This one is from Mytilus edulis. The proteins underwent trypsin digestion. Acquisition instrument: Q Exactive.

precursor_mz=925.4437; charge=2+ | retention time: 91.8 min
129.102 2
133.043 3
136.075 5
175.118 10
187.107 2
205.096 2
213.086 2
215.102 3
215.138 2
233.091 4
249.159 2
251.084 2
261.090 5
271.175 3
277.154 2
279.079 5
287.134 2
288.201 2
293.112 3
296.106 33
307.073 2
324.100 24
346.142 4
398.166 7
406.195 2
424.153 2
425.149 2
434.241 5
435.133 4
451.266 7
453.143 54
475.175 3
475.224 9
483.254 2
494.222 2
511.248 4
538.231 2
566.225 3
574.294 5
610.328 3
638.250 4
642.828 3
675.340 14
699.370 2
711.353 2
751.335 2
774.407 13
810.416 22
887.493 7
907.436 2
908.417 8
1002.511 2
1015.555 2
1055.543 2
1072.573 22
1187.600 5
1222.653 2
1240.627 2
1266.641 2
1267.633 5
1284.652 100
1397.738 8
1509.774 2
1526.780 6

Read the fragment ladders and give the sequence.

The 2+ precursor at m/z 925.4437 corresponds to a neutral mass of 1848.873 Da.

y-ion ladder, read starting at the C-terminus, from H2O plus a proton (19.018):
y1 175.118: +156.100 = R
y 475.224: +300.106 = a gap consistent with H + Y, or N + W
y 574.294: +99.070 = V
y 675.340: +101.046 = T
y 774.407: +99.067 = V
y 887.493: +113.086 = L/I
y 1015.555: +128.062 = Q
y 1072.573: +57.018 = G
y 1187.600: +115.027 = D
y 1284.652: +97.052 = P
y 1397.738: +113.086 = L/I
y 1526.780: +129.042 = E
Beyond the last y ion, up to the whole peptide (MH+): 323.10 = a gap consistent with C(+57.02) + Y

Starting from a proton (1.007), the b series reads from the N-terminus:
b2 324.100: +323.093 = a gap consistent with C(+57.02) + Y
b3 453.143: +129.043 = E
b4 566.225: +113.082 = L/I

Partial sequence: [323.093]ELPDGQLVTV[300.106]R. Each L may be isoleucine.

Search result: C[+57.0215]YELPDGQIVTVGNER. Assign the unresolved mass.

- C[+57.0215]Y: calculated 323.094, observed 323.093
- GNE: calculated 300.107, observed 300.106
Whole peptide: calculated 1848.868 Da, measured 1848.873.

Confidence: 99%
Ion assignments:
y_1+: 175.12
y_4+: 475.22
y_5+: 574.29
y_6+: 675.34
y_7+: 774.41
y_8+: 887.49
y_9+: 1015.56
y_10+: 1072.57
y_11+: 1187.60
y_12+: 1284.65
y_12++: 642.83
y_13+: 1397.74
y_13++: 699.37
y_14+: 1526.78
b_2+: 324.10
b_3+: 453.14
b_4+: 566.23
y_2-NH3+: 287.13
y_10-NH3+: 1055.54
y_12-H2O+: 1266.64
y_12-NH3+: 1267.63
b_3-H2O+: 435.13
a_1+: 133.04
a_2+: 296.11
a_3+: 425.15
a_4+: 538.23
internal PD: 213.09
internal YE: 293.11
internal PDGQ: 398.17
internal YEL: 406.20
internal PDGQI: 511.25
immonium Y: 136.08